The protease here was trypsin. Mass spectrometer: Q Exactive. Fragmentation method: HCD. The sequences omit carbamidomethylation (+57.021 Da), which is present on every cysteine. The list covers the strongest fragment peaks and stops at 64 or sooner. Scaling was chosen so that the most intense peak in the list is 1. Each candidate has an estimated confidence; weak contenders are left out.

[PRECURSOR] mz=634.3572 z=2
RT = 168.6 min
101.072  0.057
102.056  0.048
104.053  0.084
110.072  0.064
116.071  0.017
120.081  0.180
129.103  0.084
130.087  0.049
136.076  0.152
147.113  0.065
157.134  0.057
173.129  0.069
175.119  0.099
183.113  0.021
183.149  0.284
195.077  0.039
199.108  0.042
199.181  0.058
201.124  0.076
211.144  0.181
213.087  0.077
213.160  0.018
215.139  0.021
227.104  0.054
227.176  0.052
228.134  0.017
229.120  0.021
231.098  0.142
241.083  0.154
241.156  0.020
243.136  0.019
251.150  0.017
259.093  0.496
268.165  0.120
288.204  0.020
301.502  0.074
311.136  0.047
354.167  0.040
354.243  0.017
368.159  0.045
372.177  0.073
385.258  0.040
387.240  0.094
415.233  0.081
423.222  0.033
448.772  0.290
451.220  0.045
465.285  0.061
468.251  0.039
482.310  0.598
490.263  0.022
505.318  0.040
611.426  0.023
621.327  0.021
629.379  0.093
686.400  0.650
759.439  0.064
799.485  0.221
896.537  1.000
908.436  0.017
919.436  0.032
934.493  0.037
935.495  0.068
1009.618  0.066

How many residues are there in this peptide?
It contains 11 residues.

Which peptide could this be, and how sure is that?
{"EELPLGFPPLR": "99%"}

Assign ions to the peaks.
* 896.537 = y8
* 686.400 = y6
* 482.310 = y4
* 259.093 = b2
* 448.772 = y8++
* 183.149 = int(LP-CO)
* 799.485 = y7
* 211.144 = int(LP)
* 120.081 = imm(F)
* 241.083 = b2-H2O
* 231.098 = a2
* 268.165 = int(PLG)
* 175.119 = y1
* 629.379 = y5
* 415.233 = int(PLGF)
* 372.177 = b3
* 1009.618 = y9
* 465.285 = y4-NH3
* 102.056 = a1
* 451.220 = b4-H2O
* 505.318 = y9++
* 385.258 = y3
* 354.167 = b3-H2O
* 621.327 = b6-H2O
* 215.139 = int(EL-CO)
* 288.204 = y2
* 243.136 = int(EL)

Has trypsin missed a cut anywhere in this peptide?
There are none.

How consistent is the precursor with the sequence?
The expected m/z is 634.3559, making the error +2.1 ppm.